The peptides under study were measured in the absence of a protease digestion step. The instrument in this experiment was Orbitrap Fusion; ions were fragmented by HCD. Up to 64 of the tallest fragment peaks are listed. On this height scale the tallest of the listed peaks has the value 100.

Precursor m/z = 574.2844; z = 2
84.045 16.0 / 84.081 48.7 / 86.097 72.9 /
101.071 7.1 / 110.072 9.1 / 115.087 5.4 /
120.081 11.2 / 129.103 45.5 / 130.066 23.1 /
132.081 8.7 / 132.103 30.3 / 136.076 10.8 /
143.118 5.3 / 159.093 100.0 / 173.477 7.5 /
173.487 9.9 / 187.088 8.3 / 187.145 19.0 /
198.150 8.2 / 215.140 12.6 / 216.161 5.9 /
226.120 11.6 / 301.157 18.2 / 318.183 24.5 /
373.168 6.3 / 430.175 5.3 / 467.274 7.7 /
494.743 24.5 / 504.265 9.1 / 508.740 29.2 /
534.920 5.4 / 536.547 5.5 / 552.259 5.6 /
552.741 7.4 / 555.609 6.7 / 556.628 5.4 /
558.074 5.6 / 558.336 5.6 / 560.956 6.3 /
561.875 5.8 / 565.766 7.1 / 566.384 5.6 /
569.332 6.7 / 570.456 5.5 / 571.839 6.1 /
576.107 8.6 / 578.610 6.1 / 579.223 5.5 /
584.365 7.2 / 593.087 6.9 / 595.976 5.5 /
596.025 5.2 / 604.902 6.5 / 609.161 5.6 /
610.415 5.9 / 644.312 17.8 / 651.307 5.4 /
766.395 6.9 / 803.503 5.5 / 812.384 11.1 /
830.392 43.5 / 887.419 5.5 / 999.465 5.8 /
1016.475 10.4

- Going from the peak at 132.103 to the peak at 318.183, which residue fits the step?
  The gap amounts to 186.080; the matching residue is tryptophan (W) at residue mass 186.079.

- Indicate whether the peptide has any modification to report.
  Yes, this peptide carries oxidation on M3.

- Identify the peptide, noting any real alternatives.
  TLM(ox)GPQWWL [0.98]

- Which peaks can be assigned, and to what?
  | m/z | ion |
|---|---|
| 84.045 | imm. Q-NH3 |
| 86.097 | imm. L/I |
| 101.071 | imm. Q |
| 132.103 | y1 |
| 159.093 | imm. W |
| 187.145 | a2 |
| 215.140 | b2 |
| 226.120 | internal PQ |
| 318.183 | y2 |
| 373.168 | internal WW |
| 430.175 | internal M(ox)GPQ |
| 504.265 | y3 |
| 644.312 | b6 |
| 766.395 | b7-CH4SO |
| 812.384 | b7-H2O |
| 830.392 | b7 |
| 1016.475 | b8 |

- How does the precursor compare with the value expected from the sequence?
  +0.9 ppm, based on a calculated m/z of 574.2839.

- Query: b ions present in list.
  b2, b6, b7 and b8.

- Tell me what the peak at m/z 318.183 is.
  The signal at m/z 318.183 is annotated y2: the last 2 residues (WL), charge 1+.

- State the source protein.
  E3 ubiquitin-protein ligase MARCHF6 (MARCHF6, O60337), residues 777 to 785.